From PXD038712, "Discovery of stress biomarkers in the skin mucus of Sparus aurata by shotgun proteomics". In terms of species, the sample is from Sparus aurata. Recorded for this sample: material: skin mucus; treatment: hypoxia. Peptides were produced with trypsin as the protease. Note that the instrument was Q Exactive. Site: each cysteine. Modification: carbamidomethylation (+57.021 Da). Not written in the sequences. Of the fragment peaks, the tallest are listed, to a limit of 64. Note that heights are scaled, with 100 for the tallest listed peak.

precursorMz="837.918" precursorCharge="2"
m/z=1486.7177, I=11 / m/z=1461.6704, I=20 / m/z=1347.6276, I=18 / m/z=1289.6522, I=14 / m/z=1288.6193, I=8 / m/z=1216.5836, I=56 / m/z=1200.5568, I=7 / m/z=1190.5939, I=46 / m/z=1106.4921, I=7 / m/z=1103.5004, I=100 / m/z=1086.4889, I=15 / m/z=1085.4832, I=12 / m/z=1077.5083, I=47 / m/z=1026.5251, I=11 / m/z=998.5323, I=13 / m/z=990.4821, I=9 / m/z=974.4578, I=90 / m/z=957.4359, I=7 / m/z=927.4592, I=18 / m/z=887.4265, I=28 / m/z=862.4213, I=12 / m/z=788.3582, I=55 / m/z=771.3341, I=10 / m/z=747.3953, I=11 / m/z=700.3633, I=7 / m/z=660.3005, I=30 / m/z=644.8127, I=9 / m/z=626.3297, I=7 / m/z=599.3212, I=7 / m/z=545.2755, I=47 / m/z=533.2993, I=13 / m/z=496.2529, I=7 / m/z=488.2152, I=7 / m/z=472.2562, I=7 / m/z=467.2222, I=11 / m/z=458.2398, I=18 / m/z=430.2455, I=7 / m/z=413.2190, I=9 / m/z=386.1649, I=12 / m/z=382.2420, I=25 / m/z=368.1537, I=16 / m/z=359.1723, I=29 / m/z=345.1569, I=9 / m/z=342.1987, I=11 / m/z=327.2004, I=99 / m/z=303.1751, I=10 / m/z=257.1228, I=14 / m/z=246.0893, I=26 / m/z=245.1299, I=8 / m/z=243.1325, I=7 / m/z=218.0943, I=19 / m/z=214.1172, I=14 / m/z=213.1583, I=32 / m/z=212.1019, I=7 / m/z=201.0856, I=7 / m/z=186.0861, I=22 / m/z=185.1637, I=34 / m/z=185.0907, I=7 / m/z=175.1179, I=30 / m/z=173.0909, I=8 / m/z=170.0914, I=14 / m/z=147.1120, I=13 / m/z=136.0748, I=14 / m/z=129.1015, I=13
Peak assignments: 175.1179: y1, 533.2993: y5, 747.3953: y7, 862.4213: y8, 990.4821: y9, 1077.5083: y10, 1190.5939: y11, 1289.6522: y12, 201.0856: b2, 386.1649: b4, 700.3633: y13-H2O^2, 368.1537: b4-H2O, 467.2222: b5-H2O, 173.0909: a2
Top candidate: EAGQVLSQDVDSLSAR
Confidence in the match: 99%
Elemental formula: C68H115N21O28 | Share of listed intensity explained: 19% | Bond coverage: 9 of 15 | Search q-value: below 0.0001 | Residues whose order the peaks leave open: E1-A2, G3-Q4, V10-D11, S12-A15
Apparently also in the isolation window: LVNMLESVQDNQQR (2+), giving 213.1583: b2, 303.1751: y2, 327.2004: b3, 458.2398: b4, 545.2755: y4, 660.3005: y5, 788.3582: y6, 887.4265: y7, 974.4578: y8, 1103.5004: y9, 1216.5836: y10, 1347.6276: y11, 1461.6704: y12